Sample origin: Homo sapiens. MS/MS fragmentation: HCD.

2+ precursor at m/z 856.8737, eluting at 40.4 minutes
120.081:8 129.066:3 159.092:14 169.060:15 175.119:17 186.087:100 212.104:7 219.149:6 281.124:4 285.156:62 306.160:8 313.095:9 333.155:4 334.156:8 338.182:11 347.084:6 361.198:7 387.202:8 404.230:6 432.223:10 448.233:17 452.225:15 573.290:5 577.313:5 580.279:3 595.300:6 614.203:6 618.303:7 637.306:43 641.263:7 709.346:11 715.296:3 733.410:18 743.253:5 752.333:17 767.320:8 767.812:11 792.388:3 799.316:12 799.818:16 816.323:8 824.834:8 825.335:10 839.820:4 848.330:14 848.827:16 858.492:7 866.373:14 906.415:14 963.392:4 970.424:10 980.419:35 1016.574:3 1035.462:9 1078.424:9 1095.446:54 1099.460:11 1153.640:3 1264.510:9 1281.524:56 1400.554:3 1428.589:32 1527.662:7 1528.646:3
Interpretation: GQVFWDNNDGQNYR
Match confidence: 99%
Mods: none
Molecular formula: C74H101N23O25
Theoretical neutral mass: 1711.7339 Da
Protein: Protein phosphatase 1 regulatory subunit 3C (PPP1R3C, Q9UQK1)
Residues: 242-255
Protein's organism: Homo sapiens
Precursor neutral mass: 1711.733 Da
Labelled peaks:
120.081 → imm(F)
159.092 → imm(W)
169.060 → b2-NH3
175.119 → y1
186.087 → b2
285.156 → b3
306.160 → internal-FW-CO
334.156 → internal-FW
338.182 → y2
404.230 → a4
432.223 → b4
452.225 → y3
580.279 → y4
618.303 → b5
637.306 → y5
641.263 → y10 2+
752.333 → y6
866.373 → y7
963.392 → y8-NH3
980.419 → y8
1078.424 → y9-NH3
1095.446 → y9
1281.524 → y10
1428.589 → y11
1527.662 → y12